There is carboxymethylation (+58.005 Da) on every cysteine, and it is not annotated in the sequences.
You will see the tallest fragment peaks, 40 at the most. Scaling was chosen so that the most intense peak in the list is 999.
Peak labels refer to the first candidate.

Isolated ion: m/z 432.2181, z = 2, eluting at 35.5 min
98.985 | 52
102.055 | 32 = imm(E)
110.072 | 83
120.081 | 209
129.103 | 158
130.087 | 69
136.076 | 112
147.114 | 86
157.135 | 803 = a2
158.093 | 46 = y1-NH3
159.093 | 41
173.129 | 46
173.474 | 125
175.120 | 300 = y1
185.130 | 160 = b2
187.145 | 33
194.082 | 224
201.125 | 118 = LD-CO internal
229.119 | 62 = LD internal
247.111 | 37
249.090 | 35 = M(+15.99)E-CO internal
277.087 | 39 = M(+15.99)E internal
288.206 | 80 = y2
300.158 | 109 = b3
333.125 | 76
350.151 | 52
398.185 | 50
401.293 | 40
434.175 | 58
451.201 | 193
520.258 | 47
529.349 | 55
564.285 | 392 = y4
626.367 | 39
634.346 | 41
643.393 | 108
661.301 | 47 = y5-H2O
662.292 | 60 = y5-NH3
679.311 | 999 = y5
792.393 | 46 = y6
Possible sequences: {"ALDM(+15.99)ELR": "99%"}
Molecular formula: C35H62N10O13S | Theoretical neutral mass: 862.4219 Da | Bonds covered: 5 of 6 | Neutral mass: 862.422 Da | Order taken from the database: M4-E5

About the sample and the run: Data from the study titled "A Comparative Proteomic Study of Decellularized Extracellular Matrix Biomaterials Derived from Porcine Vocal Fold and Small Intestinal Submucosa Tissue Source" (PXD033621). Sampled organism(s): Sus scrofa. Sample conditions: material: vocal fold; treatment: decellularized. Proteins were proteolysed with trypsin. Data were collected on Orbitrap Fusion.